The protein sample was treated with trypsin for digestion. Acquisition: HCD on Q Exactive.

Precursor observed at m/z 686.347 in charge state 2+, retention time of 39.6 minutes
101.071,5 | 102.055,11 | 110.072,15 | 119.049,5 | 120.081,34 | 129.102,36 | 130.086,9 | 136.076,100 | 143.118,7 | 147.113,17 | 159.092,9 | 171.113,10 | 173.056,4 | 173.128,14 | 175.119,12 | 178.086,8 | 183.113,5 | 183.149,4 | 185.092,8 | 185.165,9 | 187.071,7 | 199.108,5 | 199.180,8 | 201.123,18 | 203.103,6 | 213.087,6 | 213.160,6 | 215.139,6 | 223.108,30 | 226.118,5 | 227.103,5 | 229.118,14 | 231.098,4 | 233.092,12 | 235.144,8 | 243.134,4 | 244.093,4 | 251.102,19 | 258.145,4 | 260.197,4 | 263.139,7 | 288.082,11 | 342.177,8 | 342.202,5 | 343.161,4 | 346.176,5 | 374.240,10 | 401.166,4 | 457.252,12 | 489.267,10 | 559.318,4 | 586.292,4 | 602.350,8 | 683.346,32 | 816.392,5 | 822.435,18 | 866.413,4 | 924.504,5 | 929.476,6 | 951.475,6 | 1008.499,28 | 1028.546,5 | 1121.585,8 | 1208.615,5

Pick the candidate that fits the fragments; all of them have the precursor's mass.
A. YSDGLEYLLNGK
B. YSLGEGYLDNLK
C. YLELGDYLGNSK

Candidate B. Ion matches (b and y): 4 for A, 11 for B and 2 for C.

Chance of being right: 99%
Interpreted peaks: imm(Y) (136.08) | y1-H2O (129.10) | a2 (223.11) | y9 (1008.50) | b2 (251.10) | internal SL (201.12) | y7 (822.44) | y1 (147.11) | internal LD (229.12) | internal SL-CO (173.13) | b2-H2O (233.09) | imm(E) (102.06) | y4 (489.27) | y3 (374.24) | internal LG (171.11) | y1-NH3 (130.09) | y5 (602.35) | y10 (1121.59) | internal LG-CO (143.12) | internal GE (187.07) | y8 (951.48) | b3-H2O (346.18) | y11 (1208.62) | internal SL-H2O (183.11) | internal SLG (258.15) | internal GEG (244.09) | internal LDN (343.16) | y2 (260.20)